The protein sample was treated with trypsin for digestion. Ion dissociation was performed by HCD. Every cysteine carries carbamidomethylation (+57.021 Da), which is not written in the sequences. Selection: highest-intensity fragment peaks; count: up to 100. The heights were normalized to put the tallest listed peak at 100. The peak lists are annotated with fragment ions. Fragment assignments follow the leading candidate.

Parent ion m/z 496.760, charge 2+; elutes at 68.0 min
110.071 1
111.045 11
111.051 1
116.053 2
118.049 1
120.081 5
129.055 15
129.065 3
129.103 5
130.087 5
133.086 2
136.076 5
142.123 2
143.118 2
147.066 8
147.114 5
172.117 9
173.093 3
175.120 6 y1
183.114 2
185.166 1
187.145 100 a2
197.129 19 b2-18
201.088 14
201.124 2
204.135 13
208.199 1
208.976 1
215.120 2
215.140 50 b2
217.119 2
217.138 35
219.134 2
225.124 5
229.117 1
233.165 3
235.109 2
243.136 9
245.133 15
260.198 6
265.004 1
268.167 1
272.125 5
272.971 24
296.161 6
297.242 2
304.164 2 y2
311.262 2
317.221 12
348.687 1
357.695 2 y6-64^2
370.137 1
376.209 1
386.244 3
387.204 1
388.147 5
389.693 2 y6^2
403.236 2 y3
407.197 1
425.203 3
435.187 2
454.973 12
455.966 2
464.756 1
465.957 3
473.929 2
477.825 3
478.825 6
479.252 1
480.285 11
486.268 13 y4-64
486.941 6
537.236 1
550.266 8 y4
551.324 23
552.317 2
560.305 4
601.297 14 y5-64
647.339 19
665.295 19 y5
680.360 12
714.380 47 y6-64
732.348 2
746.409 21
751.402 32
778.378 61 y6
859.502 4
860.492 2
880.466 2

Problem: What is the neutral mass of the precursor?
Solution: A neutral mass of 991.505 Da follows from (m/z − 1.00728) × 2.

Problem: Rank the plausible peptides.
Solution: TILDM[+15.9949]VER (0.99)

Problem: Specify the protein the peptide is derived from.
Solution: Lysine-specific demethylase 4B (KDM4B, O94953), residues 156 to 163.

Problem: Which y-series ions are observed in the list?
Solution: y1, y2, y3, y4, y5 and y6.

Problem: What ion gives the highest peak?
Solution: Ion a2 is the peak at m/z 187.145: the first 2 residues (TI), charge 1+, minus CO.